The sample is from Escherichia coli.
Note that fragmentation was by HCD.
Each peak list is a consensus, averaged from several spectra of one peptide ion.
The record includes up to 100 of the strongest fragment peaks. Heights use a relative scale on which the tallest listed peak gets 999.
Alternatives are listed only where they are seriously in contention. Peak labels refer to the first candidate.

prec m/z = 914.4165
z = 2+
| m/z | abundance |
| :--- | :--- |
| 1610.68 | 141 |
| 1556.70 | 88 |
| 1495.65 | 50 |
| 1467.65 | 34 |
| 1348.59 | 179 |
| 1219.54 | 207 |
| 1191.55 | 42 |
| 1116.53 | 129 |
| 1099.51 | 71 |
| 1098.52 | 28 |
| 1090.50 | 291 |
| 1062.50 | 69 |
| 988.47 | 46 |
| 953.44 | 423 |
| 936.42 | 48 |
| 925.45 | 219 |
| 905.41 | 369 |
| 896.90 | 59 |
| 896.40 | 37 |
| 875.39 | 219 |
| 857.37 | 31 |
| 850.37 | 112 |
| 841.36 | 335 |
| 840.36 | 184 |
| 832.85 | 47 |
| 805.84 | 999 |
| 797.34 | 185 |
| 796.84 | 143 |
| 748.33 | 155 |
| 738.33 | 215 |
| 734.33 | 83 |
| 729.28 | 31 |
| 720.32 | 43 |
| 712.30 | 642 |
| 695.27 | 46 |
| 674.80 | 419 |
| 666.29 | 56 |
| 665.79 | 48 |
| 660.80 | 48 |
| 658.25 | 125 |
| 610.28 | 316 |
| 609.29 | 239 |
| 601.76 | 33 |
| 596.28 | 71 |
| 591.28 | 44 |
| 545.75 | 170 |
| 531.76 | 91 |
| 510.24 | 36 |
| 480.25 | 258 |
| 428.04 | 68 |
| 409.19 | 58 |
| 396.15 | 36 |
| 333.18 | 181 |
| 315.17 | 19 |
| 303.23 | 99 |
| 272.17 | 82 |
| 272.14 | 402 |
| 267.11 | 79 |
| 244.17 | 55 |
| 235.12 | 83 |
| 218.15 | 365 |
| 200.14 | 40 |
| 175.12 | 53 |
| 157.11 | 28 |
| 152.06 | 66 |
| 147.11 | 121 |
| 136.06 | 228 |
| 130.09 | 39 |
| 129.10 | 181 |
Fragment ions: 147.11 [y1], 218.15 [y2], 333.18 [y3], 480.25 [y4], 609.29 [y5], 738.33 [y6], 875.39 [y7], 988.47 [y8], 1116.53 [y9], 1556.70 [y13], 272.14 [b2], 409.19 [b3], 510.24 [b4], 712.30 [b6], 840.36 [b7], 953.44 [b8], 1090.50 [b9], 545.75 [b9^2+], 1219.54 [b10], 610.28 [b10^2+], 1348.59 [b11], 674.80 [b11^2+], 1495.65 [b12], 748.33 [b12^2+], 1610.68 [b13], 805.84 [b13^2+], 841.36 [b14^2+], 129.10 [y1-H2O], 130.09 [y1-NH3], 200.14 [y2-H2O], 315.17 [y3-H2O], 591.28 [y5-H2O], 720.32 [y6-H2O], 857.37 [y7-H2O], 1098.52 [y9-H2O], 1099.51 [y9-NH3], 695.27 [b6-NH3], 936.42 [b8-NH3], 601.76 [b10-NH3^2+], 665.79 [b11-H2O^2+], 666.29 [b11-NH3^2+], 796.84 [b13-H2O^2+], 797.34 [b13-NH3^2+], 832.85 [b14-NH3^2+], 925.45 [a8], 1062.50 [a9], 1191.55 [a10], 1467.65 [a12], 905.41 [precursor-H2O^2+], 267.11 [int. HE], 396.15 [int. HEE]
First choice: RDHTSDQLHEEFDAK
Match probability: 99%
Matched intensity: 86% | Bonds covered: 12 of 14 | Source protein: Lysine--tRNA ligase, heat inducible (lysU, P0A8N5) | Organism: Escherichia coli | Order not shown by the fragments: R1-D2, S5-D6